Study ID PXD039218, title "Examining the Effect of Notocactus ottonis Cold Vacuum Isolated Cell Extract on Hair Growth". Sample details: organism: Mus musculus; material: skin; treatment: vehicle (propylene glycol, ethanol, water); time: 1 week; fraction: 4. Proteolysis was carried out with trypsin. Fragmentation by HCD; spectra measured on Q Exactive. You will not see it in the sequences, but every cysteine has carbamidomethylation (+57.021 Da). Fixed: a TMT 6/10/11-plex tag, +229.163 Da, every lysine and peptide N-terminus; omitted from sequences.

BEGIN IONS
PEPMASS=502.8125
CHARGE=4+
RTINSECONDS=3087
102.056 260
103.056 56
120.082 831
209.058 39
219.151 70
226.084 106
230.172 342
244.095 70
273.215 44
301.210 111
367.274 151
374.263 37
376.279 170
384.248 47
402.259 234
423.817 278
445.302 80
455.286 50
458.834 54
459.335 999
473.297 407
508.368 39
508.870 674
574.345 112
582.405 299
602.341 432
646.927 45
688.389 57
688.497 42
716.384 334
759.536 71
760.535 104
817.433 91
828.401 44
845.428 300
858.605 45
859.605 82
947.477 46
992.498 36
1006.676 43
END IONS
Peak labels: 376.279 [y1] | 367.274 [y2^2] | 423.817 [y3^2] | 459.335 [y4^2] | 508.870 [y5^2] | 582.405 [y6^2] | 646.927 [y7^2] | 301.210 [b1] | 402.259 [b2] | 473.297 [b3] | 602.341 [b4] | 716.384 [b5] | 845.428 [b6] | 992.498 [b7] | 384.248 [b2-H2O] | 455.286 [b3-H2O] | 828.401 [b6-NH3] | 273.215 [a1] | 374.263 [a2] | 445.302 [a3] | 574.345 [a4] | 688.389 [a5] | 817.433 [a6] | 226.084 [internal EN-H2O] | 244.095 [internal EN] | 102.056 [imm. E] | 120.082 [imm. F] | 230.172 [tag ion]
First choice: ATAENEFVALKK
Conf.: confident, 98%
Calculated mass: 2007.1973 Da
Precursor error: +11.7 ppm
Explained intensity: 91%
Bond coverage: 11 of 11
Precursor neutral mass: 2007.221 Da